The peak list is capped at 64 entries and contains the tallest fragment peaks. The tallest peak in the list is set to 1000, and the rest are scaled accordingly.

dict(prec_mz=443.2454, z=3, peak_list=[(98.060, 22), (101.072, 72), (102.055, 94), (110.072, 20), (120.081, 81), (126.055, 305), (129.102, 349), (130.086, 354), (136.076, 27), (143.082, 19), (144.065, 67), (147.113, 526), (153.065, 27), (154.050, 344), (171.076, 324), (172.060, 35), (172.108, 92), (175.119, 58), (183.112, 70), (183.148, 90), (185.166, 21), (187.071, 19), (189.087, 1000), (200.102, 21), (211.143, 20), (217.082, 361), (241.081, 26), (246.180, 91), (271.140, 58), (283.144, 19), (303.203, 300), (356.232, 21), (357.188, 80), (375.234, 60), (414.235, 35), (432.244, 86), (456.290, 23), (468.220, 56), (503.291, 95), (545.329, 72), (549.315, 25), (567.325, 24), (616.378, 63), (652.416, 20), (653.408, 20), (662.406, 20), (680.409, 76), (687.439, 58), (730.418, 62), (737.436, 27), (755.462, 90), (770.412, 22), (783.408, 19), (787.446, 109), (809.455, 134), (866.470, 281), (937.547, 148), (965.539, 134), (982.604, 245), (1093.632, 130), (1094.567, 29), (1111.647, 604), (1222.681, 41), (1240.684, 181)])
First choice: SEEARPIIEGVK
P(correct): 0.99
Mods: none
Elemental formula: C57H98N16O20
Precursor mass error: +0.0 ppm
Bond coverage: 10 of 11
From protein: Mandelate racemase/muconate lactonizing enzyme C-terminal domain-containing protein (BJF96_g3014, A0A2J8F7A9)
Species: Verticillium dahliae
Measured neutral mass: 1326.714 Da
Ions assigned: imm. E at 102.055, y1-H2O at 129.102, y1-NH3 at 130.086, y1 at 147.113, internal-PI-CO at 183.148, internal-EG at 187.071, a2 at 189.087, internal-PI at 211.143, b2 at 217.082, y2 at 246.180, y3 at 303.203, internal-EAR at 357.188, y4-H2O at 414.235, y4 at 432.244, y8++ at 456.290, y5 at 545.329, y7 at 755.462, y9 at 982.604, y10-H2O at 1093.632, y10 at 1111.647, y11-H2O at 1222.681, y11 at 1240.684

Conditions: Sample from Verticillium dahliae JR2. The sample: strain: JR2; material: mycelium; medium: simulated xylem medium; time: 2 days; extract: GFP pull-down eluate. For digestion, trypsin was used. Note that the instrument was Q Exactive HF. Fragment m/z values are singly charged equivalents where a charge could be assigned, and as recorded otherwise.